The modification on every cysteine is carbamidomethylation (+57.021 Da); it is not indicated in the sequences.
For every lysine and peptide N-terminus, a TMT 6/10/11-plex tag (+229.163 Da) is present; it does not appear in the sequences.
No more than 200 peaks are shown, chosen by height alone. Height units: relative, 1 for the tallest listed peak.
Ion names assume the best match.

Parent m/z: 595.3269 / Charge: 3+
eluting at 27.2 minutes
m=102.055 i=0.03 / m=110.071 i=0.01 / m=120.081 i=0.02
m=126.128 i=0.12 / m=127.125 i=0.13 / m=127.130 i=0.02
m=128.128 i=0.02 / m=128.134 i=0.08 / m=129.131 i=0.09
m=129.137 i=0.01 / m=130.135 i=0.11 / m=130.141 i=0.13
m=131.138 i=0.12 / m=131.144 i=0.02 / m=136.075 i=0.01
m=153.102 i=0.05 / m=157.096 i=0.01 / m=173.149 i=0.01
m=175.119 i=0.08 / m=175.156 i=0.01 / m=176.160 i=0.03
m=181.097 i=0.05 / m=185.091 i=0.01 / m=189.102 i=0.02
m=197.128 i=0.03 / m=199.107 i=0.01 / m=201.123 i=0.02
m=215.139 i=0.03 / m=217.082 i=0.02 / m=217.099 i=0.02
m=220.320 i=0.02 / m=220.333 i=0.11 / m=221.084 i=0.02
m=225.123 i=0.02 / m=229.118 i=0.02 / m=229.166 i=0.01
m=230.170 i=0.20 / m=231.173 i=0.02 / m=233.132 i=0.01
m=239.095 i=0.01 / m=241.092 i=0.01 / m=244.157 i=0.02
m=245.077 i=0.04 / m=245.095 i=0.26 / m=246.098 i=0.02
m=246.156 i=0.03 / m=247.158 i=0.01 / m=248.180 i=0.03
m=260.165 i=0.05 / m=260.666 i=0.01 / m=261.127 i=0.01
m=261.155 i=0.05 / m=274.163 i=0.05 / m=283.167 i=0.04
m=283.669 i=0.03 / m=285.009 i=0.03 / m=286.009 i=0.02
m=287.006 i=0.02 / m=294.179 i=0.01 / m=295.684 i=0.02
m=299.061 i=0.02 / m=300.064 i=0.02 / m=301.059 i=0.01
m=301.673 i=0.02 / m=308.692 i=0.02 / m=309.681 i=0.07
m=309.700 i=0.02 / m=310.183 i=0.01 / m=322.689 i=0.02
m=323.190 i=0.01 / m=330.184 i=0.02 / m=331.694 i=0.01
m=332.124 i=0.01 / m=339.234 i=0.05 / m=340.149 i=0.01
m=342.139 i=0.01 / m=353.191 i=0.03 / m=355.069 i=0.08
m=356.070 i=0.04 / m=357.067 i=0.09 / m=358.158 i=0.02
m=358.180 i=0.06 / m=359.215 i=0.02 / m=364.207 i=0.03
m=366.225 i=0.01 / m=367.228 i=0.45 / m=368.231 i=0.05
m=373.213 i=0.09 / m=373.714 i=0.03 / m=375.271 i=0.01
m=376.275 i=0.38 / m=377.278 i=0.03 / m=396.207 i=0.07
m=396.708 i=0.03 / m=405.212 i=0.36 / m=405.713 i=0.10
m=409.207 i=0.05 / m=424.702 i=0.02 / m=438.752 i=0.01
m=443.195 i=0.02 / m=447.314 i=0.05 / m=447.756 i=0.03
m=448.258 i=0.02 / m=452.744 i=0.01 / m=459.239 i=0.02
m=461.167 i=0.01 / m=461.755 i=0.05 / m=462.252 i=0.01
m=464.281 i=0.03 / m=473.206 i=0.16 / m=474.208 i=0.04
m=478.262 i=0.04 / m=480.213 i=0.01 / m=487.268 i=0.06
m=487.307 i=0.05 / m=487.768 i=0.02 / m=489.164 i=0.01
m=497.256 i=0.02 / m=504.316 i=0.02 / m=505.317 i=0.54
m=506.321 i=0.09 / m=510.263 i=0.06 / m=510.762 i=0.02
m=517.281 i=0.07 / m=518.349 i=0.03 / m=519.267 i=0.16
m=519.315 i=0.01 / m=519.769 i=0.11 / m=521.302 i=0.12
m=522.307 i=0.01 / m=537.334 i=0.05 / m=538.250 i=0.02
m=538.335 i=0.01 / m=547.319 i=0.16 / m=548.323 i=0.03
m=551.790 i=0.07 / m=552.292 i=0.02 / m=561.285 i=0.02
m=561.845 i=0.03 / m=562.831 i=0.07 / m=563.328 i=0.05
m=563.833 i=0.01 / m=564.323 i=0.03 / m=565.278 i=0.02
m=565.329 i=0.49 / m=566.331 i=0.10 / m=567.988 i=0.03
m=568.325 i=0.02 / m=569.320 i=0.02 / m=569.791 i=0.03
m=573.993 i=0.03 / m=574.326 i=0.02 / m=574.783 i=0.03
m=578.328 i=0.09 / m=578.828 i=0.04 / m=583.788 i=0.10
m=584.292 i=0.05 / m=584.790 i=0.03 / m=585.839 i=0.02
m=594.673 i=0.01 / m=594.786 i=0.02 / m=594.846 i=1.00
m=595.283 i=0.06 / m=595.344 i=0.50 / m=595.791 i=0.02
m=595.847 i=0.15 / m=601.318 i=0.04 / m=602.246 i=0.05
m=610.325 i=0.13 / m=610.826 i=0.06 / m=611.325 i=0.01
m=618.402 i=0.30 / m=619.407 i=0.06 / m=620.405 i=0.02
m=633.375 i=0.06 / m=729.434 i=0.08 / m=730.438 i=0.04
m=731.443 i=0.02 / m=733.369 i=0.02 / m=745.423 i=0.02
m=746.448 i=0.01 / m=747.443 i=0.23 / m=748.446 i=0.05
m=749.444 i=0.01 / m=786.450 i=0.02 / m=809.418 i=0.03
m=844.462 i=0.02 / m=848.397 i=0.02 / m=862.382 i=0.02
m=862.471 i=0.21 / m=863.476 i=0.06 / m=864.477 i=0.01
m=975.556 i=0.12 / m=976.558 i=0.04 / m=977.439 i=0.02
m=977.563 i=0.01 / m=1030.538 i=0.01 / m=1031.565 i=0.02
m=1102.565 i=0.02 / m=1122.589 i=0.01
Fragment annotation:
376.275,y1 +K
505.317,y2 +E
618.402,y3 +L
747.443,y4 +E
862.471,y5 +D
975.556,y6 +L
1122.589,y7 +M(ox)
610.325,y8(2+) +P
367.228,b1 +H
464.281,b2 +P
565.329,b3 +T
283.167,b3(2+)
331.694,b4(2+) +P
809.418,b5 +M(ox)
405.212,b5(2+)
461.755,b6(2+) +L
519.267,b7(2+) +D
583.788,b8(2+) +E
487.307,y2-18
244.157,y2-18(2+)
729.434,y4-18
844.462,y5-18
578.328,y8-64(2+)
601.318,y8-18(2+)
547.319,b3-18
274.163,b3-18(2+)
322.689,b4-18(2+)
396.207,b5-18(2+)
452.744,b6-18(2+)
510.263,b7-18(2+)
1102.565,b8-64
574.783,b8-18(2+)
339.234,a1
537.334,a3
573.993,p-64(3+)
181.097,PT-18 internal
199.107,PT internal
201.123,LD-28 internal
217.082,DE-28 internal
217.099,PM(ox)-28 internal
229.118,LD internal
233.132,M(ox)L-28 internal
245.077,DE internal
245.095,PM(ox) internal
261.127,M(ox)L internal
340.149,LDE-18 internal
358.158,LDE internal
358.180,PM(ox)L internal
443.195,PTPM(ox) internal
473.206,PM(ox)LD internal
602.246,PM(ox)LDE internal
102.055,imm(E)
110.071,imm(H)
230.170,tag ion
126.128,reporter ion
127.125,reporter ion
127.130,reporter ion
128.128,reporter ion
128.134,reporter ion
129.131,reporter ion
129.137,reporter ion
130.135,reporter ion
130.141,reporter ion
131.138,reporter ion
131.144,reporter ion
231.173,tag ion+i
246.098,PM(ox) internal+i
283.669,b3(2+)+i
323.190,b4-18(2+)+i
368.231,b1+i
377.278,y1+i
396.708,b5-18(2+)+i
405.713,b5(2+)+i
474.208,PM(ox)LD internal+i
506.321,y2+i
510.762,b7-18(2+)+i
519.769,b7(2+)+i
538.335,a3+i
548.323,b3-18+i
566.331,b3+i
574.326,p-64(3+)+i
578.828,y8-64(2+)+i
584.292,b8(2+)+i
584.790,b8(2+)+2i
610.826,y8(2+)+i
611.325,y8(2+)+2i
619.407,y3+i
620.405,y3+2i
730.438,y4-18+i
731.443,y4-18+2i
748.446,y4+i
749.444,y4+2i
863.476,y5+i
864.477,y5+2i
976.558,y6+i
977.563,y6+2i
Peptide matches:
#1 HPTPM(ox)LDELEK, 99%
Chemical formula: C73[13C]8H132N16[15N]2O24S | Monoisotopic mass: 1782.9592 Da | Precursor mass error: -0.2 ppm | Explained intensity: 63% | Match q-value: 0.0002 | From protein: Dissimilatory-type sulfite reductase subunit alpha (dsrA, A0A6P1ZMT0) | Protein positions: 4-14 | Protein's organism: Oceanidesulfovibrio marinus | Measured neutral mass: 1782.959 Da | Residues the ladder does not order: none

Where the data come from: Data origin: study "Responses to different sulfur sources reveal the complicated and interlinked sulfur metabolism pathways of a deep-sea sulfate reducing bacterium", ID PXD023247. Sample from Oceanidesulfovibrio marinus. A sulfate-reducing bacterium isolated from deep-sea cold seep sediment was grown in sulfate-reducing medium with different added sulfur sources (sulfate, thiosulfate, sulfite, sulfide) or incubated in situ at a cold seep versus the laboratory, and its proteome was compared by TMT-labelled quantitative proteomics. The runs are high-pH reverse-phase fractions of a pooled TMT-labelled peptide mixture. Experimental condition: run type: fraction series; strain: CS1; material: cells. Proteolysis was carried out with trypsin. MS2 spectra: HCD, acquired on Q Exactive Plus.